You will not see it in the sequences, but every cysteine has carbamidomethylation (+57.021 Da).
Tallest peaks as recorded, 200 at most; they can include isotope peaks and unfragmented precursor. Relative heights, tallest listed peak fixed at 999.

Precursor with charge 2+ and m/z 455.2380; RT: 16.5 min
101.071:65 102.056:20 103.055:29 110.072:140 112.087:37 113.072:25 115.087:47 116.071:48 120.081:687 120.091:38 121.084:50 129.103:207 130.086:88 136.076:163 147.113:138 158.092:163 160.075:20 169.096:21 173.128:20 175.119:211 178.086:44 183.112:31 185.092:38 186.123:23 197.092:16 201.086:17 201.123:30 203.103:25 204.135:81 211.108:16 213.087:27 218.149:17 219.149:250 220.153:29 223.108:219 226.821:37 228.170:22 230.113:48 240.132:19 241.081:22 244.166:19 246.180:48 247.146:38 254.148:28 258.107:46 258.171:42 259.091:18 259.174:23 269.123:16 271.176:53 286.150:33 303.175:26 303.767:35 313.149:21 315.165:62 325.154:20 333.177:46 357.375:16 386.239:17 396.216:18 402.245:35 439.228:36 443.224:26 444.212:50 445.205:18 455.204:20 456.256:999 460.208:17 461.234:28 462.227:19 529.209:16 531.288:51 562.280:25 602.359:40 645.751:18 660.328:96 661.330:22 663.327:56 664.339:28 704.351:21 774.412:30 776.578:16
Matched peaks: 147.113 is y1+ +K, 204.135 is y2+ +G, 333.177 is y3+ +E, 461.234 is y4+ +Q, 562.280 is y5+ +T, 663.327 is y6+ +T, 247.146 is b2+ +FV, 129.103 is y1-H2O+, 130.086 is y1-NH3+, 186.123 is y2-H2O+, 315.165 is y3-H2O+, 443.224 is y4-H2O+, 444.212 is y4-NH3+, 219.149 is a2+, 460.208 is internal-TTQE, 101.071 is Q immonium, 102.056 is E immonium, 120.081 is F immonium, 121.084 is F immonium M+1, 220.153 is a2+ M+1
Interpretation: FVTTQEGK
Certainty: confident, 99%
PTMs: none
Elemental formula: C40H64N10O14
Theoretical neutral mass: 908.4603 Da
Precursor error: +1.2 ppm
Backbone bonds with an ion: 6 of 7
Protein match: Ras-like GTP-binding protein RhoL (RhoL, Q24192)
Location: 135-142
Taxon: Drosophila melanogaster
Order taken from the database: F1-V2

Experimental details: Sample origin: Drosophila melanogaster. Experimental condition: extract: affinity pull-down. Peptides were produced with trypsin as the protease. MS2 spectra: HCD, acquired on Q Exactive.